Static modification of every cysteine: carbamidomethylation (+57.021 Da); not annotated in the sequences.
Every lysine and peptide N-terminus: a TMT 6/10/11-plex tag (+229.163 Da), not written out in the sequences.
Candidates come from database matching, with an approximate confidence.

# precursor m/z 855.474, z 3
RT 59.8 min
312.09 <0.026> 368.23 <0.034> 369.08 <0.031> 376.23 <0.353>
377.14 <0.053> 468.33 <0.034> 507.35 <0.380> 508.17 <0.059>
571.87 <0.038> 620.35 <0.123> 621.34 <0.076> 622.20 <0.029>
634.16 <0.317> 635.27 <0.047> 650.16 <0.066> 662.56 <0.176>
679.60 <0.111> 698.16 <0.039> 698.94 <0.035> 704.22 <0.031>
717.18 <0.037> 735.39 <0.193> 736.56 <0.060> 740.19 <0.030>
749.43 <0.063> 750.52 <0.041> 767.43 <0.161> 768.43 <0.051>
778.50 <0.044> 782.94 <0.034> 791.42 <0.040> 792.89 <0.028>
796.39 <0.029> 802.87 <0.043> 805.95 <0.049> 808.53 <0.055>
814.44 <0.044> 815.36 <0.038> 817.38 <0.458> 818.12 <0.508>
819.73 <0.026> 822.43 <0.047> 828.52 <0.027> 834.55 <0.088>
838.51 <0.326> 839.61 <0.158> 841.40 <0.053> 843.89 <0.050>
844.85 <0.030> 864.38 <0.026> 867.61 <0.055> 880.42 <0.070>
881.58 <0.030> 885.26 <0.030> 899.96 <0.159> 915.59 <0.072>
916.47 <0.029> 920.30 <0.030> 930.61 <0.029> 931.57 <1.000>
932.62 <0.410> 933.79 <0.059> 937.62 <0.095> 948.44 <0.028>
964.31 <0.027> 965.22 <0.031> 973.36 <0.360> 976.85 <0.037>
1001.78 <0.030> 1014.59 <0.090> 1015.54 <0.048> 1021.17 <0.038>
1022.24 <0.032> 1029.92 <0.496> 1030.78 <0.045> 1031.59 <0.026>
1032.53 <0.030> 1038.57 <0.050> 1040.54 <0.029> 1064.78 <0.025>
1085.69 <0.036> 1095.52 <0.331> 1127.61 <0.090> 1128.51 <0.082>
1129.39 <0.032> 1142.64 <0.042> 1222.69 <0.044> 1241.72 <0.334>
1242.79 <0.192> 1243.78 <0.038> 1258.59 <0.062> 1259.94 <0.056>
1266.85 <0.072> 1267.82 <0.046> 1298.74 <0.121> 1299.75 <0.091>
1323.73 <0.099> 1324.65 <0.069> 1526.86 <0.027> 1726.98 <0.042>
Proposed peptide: AGYITPVPGGVGPMTVAM(+15.99)LMK
Assignment confidence: 0.99
PTMs: oxidation on M18; Elemental formula: C110[13C]8H196N24[15N]2O30S3; Share of listed intensity explained: 68%; Bond coverage: 13 of 20; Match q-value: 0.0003; Organism: Homo sapiens; Neutral mass: 2563.400 Da
Interpreted peaks: 376.23 [y1], 507.35 [y2], 620.35 [y3], 767.43 [y4], 838.51 [y5], 937.62 [y6], 1038.57 [y7], 634.16 [y9²⁺], 1323.73 [y10], 662.56 [y10²⁺], 817.38 [y14²⁺], 915.59 [y16²⁺], 735.39 [b5], 931.57 [b7], 1085.69 [b9], 1142.64 [b10], 571.87 [b10²⁺], 1241.72 [b11], 1298.74 [b12], 1526.86 [b14], 1726.98 [b16], 899.96 [b17²⁺], 973.36 [b18²⁺], 1029.92 [b19²⁺], 1095.52 [b20²⁺], 749.43 [y4-H2O], 377.14 [y1+i], 508.17 [y2+i], 736.56 [b5+i], 768.43 [y4+i], 839.61 [y5+i], 932.62 [b7+i], 1242.79 [b11+i], 1299.75 [b12+i], 1324.65 [y10+i]

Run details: The sample was obtained from Homo sapiens. Sample details: material: cell line lysate. Enzyme used for proteolysis: trypsin. The spectra come from Orbitrap Fusion, and fragmentation was by CID. Fragment m/z values are accurate only to about 0.5.